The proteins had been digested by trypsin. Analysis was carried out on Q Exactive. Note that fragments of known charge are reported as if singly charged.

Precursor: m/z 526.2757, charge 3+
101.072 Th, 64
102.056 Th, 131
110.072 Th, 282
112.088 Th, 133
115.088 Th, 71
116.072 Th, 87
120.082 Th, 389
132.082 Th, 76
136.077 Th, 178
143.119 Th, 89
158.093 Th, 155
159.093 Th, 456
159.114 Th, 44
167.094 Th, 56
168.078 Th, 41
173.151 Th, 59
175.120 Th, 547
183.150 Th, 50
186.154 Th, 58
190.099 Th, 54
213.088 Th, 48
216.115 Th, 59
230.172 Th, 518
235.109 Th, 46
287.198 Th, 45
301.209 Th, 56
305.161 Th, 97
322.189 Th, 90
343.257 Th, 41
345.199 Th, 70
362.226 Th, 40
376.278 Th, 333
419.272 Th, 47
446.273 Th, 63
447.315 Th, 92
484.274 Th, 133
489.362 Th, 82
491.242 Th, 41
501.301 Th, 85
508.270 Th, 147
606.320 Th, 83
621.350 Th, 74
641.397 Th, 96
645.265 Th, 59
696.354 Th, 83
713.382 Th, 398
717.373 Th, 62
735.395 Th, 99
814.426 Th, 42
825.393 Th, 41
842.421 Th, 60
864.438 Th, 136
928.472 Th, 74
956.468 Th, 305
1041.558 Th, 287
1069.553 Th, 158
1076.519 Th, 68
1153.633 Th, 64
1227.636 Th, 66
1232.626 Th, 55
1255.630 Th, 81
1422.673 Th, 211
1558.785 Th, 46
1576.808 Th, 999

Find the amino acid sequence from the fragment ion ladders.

A precursor at m/z 526.2757 with charge 3+ means a neutral mass of 1575.805 Da.

y series from the C-terminal end, starting value H2O + H+ (19.018):
y1 175.120: +156.102 = R
y2 322.189: +147.069 = F
y3 508.270: +186.081 = W
y4 621.350: +113.080 = L/I
y5 735.395: +114.045 = N
y6 864.438: +129.043 = E
y8 1076.519: +212.081 = a gap (could be D + P, in either order)
y9 1232.626: +156.107 = R
Remaining mass between the last y ion and MH+: 344.19 = D with the terminal +229.16

The b series is read from the N-terminus and starts from a proton (1.007):
b1 345.199: +344.192 = D with the terminal +229.16
b2 501.301: +156.102 = R
b4 713.382: +212.081 = a gap (could be D + P, in either order)
b5 842.421: +129.039 = E
b6 956.468: +114.047 = N
b7 1069.553: +113.085 = L/I
b8 1255.630: +186.077 = W
From the last b ion to the whole peptide (MH+, less water): 303.17 = a gap (could be F + R, in either order)

These steps get as far as (tmt)-DR(212.081 Da)ENLWFR, leaving the gaps open. Read L as L or I.

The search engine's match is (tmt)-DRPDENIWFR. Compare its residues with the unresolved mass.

PD accounts for the 212.081 gap (calc. 212.080).
The whole peptide comes to 1575.800 Da, against 1575.805 measured.

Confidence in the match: 99%
Peak labels: 102.056 = imm E, 112.088 = imm R-NH3, 120.082 = imm F, 158.093 = y1-NH3, 159.093 = imm W, 175.120 = y1, 213.088 = PD internal, 230.172 = cleaved tag, 305.161 = y2-NH3, 322.189 = y2, 345.199 = b1, 484.274 = b2-NH3, 491.242 = y3-NH3, 501.301 = b2, 508.270 = y3, 621.350 = y4, 696.354 = b4-NH3, 713.382 = b4, 735.395 = y5, 814.426 = a5, 825.393 = b5-NH3, 842.421 = b5, 864.438 = y6, 928.472 = a6, 956.468 = b6, 1041.558 = a7, 1069.553 = b7, 1076.519 = y8, 1227.636 = a8, 1232.626 = y9, 1255.630 = b8, 1576.808 = prec